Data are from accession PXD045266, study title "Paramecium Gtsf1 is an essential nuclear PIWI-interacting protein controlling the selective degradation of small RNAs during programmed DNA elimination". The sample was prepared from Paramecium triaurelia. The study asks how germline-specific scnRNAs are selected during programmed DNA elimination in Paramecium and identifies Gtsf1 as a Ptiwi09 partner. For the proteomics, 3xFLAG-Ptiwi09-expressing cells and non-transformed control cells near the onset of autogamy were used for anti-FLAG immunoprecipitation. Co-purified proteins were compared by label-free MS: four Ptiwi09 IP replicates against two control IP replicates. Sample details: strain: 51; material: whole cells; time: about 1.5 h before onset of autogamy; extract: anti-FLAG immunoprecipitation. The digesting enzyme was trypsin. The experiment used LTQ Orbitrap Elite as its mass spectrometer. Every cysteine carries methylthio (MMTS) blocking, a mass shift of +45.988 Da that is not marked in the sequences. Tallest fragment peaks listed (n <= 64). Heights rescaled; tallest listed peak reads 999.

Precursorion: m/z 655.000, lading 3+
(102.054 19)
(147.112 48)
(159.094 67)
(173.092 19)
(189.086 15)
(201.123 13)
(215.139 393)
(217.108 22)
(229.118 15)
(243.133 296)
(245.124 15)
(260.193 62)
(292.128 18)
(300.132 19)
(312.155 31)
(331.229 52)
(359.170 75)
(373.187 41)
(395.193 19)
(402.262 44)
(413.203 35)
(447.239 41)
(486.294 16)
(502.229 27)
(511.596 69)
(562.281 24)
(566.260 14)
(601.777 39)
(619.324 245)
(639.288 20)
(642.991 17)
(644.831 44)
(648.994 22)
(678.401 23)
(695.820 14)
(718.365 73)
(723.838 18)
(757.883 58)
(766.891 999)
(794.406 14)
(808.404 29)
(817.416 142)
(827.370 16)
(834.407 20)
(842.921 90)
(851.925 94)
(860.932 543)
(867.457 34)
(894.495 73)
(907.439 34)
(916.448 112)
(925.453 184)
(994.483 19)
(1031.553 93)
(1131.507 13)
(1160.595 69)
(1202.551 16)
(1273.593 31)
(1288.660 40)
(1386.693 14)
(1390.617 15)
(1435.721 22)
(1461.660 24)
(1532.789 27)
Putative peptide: LESTPFQEHSEYLAALK
Estimated confidence: very high
Modifications: none | Formula: C89H135N21O29 | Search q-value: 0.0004 | Measured neutral mass: 1961.978 Da | Residues whose order the peaks leave open: S10-L16
Annotation:
ion	m/z
imm. E	102.054
y1	147.112
internal ST	189.086
a2	215.139
b2	243.133
b3-18	312.155
internal PFQ	373.187
b4-18	413.203
internal PFQE	502.229
internal PFQEH	639.288
y11^2+	644.831
precursor-18^3+	648.994
y12^2+	718.365
y13-18^2+	757.883
y13^2+	766.891
y14-18^2+	808.404
y14^2+	817.416
y15-18^2+	851.925
y15^2+	860.932
y8	894.495
y16-18^2+	916.448
y16^2+	925.453
y9	1031.553
y10	1160.595
y11	1288.660
y12	1435.721
y13	1532.789